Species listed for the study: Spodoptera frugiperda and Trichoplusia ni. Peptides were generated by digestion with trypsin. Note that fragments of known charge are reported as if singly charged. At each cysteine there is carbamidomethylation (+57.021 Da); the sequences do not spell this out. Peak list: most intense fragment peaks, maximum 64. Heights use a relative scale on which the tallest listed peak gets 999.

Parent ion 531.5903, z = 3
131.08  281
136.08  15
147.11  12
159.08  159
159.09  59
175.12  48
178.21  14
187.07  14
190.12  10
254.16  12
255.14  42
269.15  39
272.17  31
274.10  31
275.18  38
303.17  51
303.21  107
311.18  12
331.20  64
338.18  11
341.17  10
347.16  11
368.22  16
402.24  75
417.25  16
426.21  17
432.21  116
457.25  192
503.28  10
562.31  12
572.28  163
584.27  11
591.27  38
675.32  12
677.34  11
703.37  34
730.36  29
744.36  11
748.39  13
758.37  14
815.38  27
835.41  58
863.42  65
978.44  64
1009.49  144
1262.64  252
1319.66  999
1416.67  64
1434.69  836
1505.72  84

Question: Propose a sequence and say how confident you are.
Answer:
- SADGPRPPGWN[+0.9840]GQPR (0.99)

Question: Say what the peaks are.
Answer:
131.08	a2
159.08	b2
159.09	immonium W
175.12	y1
187.07	int AD
254.16	y2-H2O
272.17	y2
274.10	b3
311.18	int GPR
341.17	b7^2
426.21	int DGPR
457.25	y4
572.28	y5
584.27	b6
744.36	y14-H2O^2
758.37	y6
815.38	y7
835.41	b9
1009.49	y9
1262.64	y11
1319.66	y12
1416.67	y13-H2O
1434.69	y13
1505.72	y14

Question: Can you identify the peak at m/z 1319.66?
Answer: m/z 1319.66, ion y12, the last 12 residues (GPRPPGWNGQPR), charge 1+.

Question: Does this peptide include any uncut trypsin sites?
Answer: Missed cleavages: none.

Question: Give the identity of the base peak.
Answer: Identity of m/z 1319.66: y12 - the last 12 residues (GPRPPGWNGQPR), charge 1+.

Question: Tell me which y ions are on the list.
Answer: y1, y2, y4, y5, y6, y7, y9, y11, y12, y13 and y14.